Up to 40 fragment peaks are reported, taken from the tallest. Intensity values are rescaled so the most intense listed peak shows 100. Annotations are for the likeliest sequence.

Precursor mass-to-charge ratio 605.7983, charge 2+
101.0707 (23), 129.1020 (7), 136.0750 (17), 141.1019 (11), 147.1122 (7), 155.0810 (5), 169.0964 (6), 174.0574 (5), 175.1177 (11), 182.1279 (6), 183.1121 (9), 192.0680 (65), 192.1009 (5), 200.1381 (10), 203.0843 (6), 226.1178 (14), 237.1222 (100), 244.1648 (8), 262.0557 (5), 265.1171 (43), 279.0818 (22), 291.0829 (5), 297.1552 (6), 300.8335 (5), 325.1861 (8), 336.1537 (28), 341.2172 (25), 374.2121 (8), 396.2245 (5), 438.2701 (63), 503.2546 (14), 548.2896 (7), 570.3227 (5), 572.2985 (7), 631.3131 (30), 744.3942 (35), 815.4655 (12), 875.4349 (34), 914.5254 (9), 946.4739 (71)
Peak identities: 175.1177 is y(1), 374.2121 is y(3), 503.2546 is y(4), 631.3131 is y(5), 744.3942 is y(6), 875.4349 is y(7), 946.4739 is y(8), 265.1171 is b(2), 336.1537 is b(3), 237.1222 is a(2), 203.0843 is int(AM), 101.0707 is Q immonium, 136.0750 is Y immonium
Shortlist:
#1 TYAMLQEAQR: secure
Modified residues: none | Molecular formula: C51H83N15O17S | Calculated monoisotopic mass: 1209.5812 Da | Matched intensity: 55% | Bond coverage: 7 of 9 | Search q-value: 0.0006
Probably co-isolated: APQVYTIPPPK/2 at m/z 605.84, with 147.1122 is y(1), 169.0964 is b(2), 244.1648 is y(2), 297.1552 is b(3), 341.2172 is y(3), 396.2245 is b(4), 438.2701 is y(4), 815.4655 is y(7), 914.5254 is y(8)

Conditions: Proteins were subjected to digestion with trypsin. The spectra were recorded on Q Exactive HF.